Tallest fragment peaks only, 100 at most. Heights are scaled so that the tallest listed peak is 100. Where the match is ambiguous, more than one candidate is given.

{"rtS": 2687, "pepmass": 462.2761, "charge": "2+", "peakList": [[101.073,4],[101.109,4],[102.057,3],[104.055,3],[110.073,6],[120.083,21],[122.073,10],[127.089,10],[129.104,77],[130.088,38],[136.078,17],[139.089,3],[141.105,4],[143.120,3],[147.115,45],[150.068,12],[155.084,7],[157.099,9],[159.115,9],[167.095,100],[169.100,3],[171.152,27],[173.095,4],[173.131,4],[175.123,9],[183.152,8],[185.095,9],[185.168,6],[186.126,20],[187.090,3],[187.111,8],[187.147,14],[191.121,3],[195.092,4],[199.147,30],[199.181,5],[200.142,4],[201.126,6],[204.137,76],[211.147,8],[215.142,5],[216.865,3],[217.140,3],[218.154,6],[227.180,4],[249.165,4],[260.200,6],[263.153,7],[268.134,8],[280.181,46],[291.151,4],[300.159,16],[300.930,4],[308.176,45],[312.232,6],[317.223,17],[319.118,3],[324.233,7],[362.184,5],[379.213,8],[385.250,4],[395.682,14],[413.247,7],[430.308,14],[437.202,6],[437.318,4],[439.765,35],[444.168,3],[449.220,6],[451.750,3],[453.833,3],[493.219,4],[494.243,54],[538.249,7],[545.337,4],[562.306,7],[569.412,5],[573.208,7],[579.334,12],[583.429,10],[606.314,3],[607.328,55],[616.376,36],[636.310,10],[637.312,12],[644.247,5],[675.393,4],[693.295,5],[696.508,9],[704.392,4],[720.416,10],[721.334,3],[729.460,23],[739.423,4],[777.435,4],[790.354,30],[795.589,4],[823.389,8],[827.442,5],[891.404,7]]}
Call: H(+57.02)LADLLGK (0.50); or (+57.02)-HLADLLGK (0.35)
The peaks do not settle the modification site.
Neutral mass: 922.538 Da
Assignments, assuming the first: a1 at 167.10; y1-18 at 129.10; y2 at 204.14; b5 at 607.33; b4 at 494.24; a2 at 280.18; y1 at 147.12; b2 at 308.18; y1-17 at 130.09; y6 at 616.38; y7 at 729.46; y2-18 at 186.13; y3 at 317.22; int LAD at 300.16; y4 at 430.31; a5 at 579.33; b6 at 720.42; y2-17 at 187.11; b3 at 379.21; int LADL at 413.25; immonium H at 110.07; y5 at 545.34; b7 at 777.44; immonium K at 101.11; int LL at 227.18

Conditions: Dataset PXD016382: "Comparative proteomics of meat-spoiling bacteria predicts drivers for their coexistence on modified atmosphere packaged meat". Recorded for this sample: material: bacterial cells; medium: meat simulation medium; time: exponential growth phase. Proteins were subjected to digestion with trypsin. How were the spectra acquired? On Q Exactive HF-X, using HCD.